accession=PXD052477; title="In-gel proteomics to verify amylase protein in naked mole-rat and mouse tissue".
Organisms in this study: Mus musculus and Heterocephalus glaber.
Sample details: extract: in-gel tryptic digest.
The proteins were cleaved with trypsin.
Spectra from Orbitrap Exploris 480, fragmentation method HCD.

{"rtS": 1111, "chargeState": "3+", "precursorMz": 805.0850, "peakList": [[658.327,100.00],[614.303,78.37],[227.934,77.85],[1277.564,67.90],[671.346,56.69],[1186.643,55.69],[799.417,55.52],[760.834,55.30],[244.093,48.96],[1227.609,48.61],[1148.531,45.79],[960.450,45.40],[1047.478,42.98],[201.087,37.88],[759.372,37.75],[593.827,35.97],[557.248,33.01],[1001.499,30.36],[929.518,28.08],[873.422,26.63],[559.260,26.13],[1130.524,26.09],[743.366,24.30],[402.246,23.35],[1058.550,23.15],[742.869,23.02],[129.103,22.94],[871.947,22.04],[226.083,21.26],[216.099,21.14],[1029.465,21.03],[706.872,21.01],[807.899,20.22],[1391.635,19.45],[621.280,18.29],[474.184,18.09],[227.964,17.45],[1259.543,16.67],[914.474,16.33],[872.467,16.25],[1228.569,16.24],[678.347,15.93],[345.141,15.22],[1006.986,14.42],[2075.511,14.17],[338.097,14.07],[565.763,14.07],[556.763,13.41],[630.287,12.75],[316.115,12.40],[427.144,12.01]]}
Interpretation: LSIRKESDEKPESDKPGDNIR - highly likely, 90%
Modified residues: none; Chemical formula: C100H169N31O38; Monoisotopic mass: 2412.2245 Da; Explained intensity: 39%; Cleavages seen: 9 of 20; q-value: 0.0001
Assignments:
614.303: y11^2+
671.346: y6
1186.643: b10
799.417: precursor-NH3^3+
1227.609: y11
593.827: b10^2+
1001.499: y9
929.518: b8
1130.524: y10
743.366: y13^2+ 13C
402.246: y3
1058.550: b9
742.869: y13^2+
871.947: b15^2+
706.872: b12^2+
807.899: b14^2+
914.474: y8
678.347: y12^2+
556.763: y10-H2O^2+
Probably mixed in: KPDSMVTNSSTENEA, charge 2, m/z 805.36; its peaks: b6 658.327, b7 759.372, b9 960.450, b10 1047.478, b11 1148.531, b12 1277.564